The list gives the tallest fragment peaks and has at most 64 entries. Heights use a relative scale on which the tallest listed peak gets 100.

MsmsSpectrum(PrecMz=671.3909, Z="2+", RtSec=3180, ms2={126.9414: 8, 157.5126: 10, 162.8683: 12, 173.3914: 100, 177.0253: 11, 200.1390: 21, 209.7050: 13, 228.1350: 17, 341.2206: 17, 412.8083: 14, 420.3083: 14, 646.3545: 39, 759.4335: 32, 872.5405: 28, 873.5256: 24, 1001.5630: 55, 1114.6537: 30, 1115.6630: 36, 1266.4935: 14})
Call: NLLEILAALTDR (fairly high, 90%)
Monoisotopic mass: 1340.7664 Da
Precursor error: +0.7 ppm
Explained intensity: 50%
Protein: Tryptophan--tRNA ligase (trpS, A0A0D8FX80)
Species: Ferrimicrobium acidiphilum
Stretches of unproven order: N1-L2, E4-I5, A7-R12
Labelled peaks: 200.14 is a2+, 228.14 is b2+, 341.22 is b3+, 646.35 is y6+, 759.43 is y7+, 1001.56 is y9+, 1114.65 is y10+, 1115.66 is y10+ 13C

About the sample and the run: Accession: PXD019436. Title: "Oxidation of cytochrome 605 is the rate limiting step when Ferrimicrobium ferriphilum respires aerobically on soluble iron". The origin of the sample is Ferrimicrobium acidiphilum DSM 19497. Enzymatic digestion was performed using trypsin. Acquisition details: instrument Orbitrap Fusion, fragmentation HCD.